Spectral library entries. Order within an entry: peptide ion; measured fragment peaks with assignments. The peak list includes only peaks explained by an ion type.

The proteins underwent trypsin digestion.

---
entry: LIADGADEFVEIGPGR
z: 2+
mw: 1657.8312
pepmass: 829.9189
mz_values: [227.171,386.209,470.262,499.295,628.334,638.317,656.318,727.405,785.362,874.470,932.430,1118.543,1246.599,1432.659,1658.830]
intensity_values: [36,342,45,112,139,29,25,178,47,107,57,25,37,165,999]
label: ["b2","y4","b5","y5","y6","b7-H2O","b7","y7","b8","y8","b9","y10","y12","y14","precursor"]
Assignment confidence: 99%

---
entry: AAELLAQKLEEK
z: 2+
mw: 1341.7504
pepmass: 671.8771
mz_values: [272.116,276.150,385.204,405.193,427.248,441.279,470.291,479.774,480.275,498.290,518.271,536.317,569.323,592.334,600.836,646.370,662.871,774.426,845.466,938.548,958.556,1271.708,1342.747]
intensity_values: [49,14,75,32,18,25,12,16,17,50,16,32,73,10,37,62,38,66,175,11,71,82,999]
label: ["b3","y2","b4","y3","internal AELL","internal LAQK","a5","y8(2+)","b5-H2O","b5","y4","y9(2+)","b6","y10-NH3(2+)","y10(2+)","y5","precursor-H2O(2+)","y6","y7","b9","y8","y11","precursor"]
Assignment confidence: 99%

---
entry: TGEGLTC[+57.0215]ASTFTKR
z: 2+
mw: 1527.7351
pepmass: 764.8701
mz_values: [345.139,404.260,430.227,440.213,458.215,612.305,621.315,652.370,677.335,714.346,739.409,756.365,810.449,859.358,960.389,1071.541,1370.661,1528.731]
intensity_values: [20,18,67,56,31,22,38,59,19,20,29,33,53,22,22,28,89,999]
label: ["b4","y3","a5","b5-H2O","b5","y11-H2O(2+)","y11(2+)","y5","y12-NH3(2+)","y13(2+)","y6","precursor-NH3(2+)","y7","b9-H2O","b10-H2O","y9","y12","precursor"]
Assignment confidence: 99%